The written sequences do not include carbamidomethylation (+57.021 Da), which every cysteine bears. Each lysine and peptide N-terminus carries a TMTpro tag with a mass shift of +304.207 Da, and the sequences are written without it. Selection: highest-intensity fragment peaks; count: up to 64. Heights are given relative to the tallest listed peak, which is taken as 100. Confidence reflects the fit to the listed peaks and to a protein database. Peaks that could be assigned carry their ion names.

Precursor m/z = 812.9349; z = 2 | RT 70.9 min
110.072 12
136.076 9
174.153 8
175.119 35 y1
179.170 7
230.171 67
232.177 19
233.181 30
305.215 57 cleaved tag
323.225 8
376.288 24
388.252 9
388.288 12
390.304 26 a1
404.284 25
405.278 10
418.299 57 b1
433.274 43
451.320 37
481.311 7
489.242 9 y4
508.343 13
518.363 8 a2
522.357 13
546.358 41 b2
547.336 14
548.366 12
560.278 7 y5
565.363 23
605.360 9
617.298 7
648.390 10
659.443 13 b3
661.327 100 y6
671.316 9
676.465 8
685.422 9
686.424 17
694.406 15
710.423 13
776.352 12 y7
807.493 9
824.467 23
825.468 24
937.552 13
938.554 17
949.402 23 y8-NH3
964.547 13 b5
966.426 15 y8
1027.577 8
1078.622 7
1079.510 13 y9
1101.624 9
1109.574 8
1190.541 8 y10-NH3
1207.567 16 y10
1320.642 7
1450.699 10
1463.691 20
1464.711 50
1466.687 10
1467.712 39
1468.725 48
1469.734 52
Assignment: LQIW[Trp->Kynurenin]DTAGQER
Confidence: doubtful
Runners-up: LQLW[Trp->Kynurenin]DTAGQER [doubtful]; IQLW[Trp->Kynurenin]DTAGQER [doubtful]; IQIW[Trp->Kynurenin]DTAGQER [doubtful]
I/L variants: identical fragment masses.

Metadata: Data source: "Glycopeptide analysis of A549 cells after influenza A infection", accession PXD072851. Recorded for this sample: organism: Homo sapiens; influenza A virus; strain: A549; material: cells; fraction: F14. The digesting enzyme was trypsin. Which fragmentation method? HCD.